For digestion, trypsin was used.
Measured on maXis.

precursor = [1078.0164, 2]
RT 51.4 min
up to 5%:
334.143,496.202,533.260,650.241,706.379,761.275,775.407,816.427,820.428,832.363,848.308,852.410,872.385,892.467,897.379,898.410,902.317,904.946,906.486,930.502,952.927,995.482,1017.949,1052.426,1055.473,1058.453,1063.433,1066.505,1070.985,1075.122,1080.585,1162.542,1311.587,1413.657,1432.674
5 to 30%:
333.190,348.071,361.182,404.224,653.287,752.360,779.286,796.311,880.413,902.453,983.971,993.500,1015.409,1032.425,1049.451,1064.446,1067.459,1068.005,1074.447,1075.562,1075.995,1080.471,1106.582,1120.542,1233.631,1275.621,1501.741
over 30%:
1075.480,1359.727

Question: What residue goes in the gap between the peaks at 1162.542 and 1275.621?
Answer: It works out to 113.079, which fits leucine or isoleucine (L/I) (residue mass 113.084).

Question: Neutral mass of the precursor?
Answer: Take the m/z, subtract 1.00728, multiply what remains by 2, and you get 2154.018 Da.

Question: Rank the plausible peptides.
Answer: STYSDNQPGVLIQVYEGER
Assignment confidence: firm
Also possible: none close

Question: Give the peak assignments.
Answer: b3-H2O (334.143), y3 (361.182), b6-H2O (650.241), y5 (653.287), y6 (752.360), b7-NH3 (779.286), b7 (796.311), y7 (880.413), y16++ (902.453), y17++ (983.971), y8 (993.500), b10-NH3 (1032.425), b10 (1049.451), y9 (1106.582), b11 (1162.542), b12 (1275.621), y12 (1359.727)